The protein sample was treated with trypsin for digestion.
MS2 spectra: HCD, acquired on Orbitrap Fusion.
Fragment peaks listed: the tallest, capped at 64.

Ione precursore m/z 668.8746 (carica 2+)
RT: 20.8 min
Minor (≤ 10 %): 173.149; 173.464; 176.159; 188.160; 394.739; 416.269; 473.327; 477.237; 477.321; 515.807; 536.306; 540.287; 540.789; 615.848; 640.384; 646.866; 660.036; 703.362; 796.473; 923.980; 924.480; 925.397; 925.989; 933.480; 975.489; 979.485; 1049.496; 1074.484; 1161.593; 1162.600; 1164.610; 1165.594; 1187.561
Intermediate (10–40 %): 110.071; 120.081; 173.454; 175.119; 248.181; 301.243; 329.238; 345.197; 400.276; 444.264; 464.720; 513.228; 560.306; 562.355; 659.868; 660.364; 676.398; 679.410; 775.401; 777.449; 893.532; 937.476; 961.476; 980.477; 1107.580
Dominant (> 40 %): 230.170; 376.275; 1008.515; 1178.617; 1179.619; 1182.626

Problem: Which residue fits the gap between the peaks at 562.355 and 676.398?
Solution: The match is asparagine (N): gap 114.043, residue mass 114.043.

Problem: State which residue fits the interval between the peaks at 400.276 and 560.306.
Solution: The spacing of 160.030 matches cysteine (C) with carbamidomethylation, whose residue mass is 160.031.

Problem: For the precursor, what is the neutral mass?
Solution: M = (m/z − 1.00728) × 2 = 1335.735 Da.

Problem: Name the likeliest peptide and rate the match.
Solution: (tmt)-VAC(cam)TNWK(tmt), probability 0.99

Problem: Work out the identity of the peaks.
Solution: 376.275 (y1) | 562.355 (y2) | 676.398 (y3) | 777.449 (y4) | 937.476 (y5) | 1008.515 (y6) | 329.238 (b1) | 400.276 (b2) | 560.306 (b3) | 775.401 (b5) | 961.476 (b6) | 301.243 (a1) | 933.480 (a6) | 659.868 (p-18(2+)) | 660.364 (p-17(2+)) | 230.170 (cleaved tag)

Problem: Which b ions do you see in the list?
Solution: b1, b2, b3, b5 and b6.

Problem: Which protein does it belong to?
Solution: Carbohydrate sulfotransferase 13 (CHST13, Q8NET6), residues 115 to 121 (not unique: other genes encoding it, 2).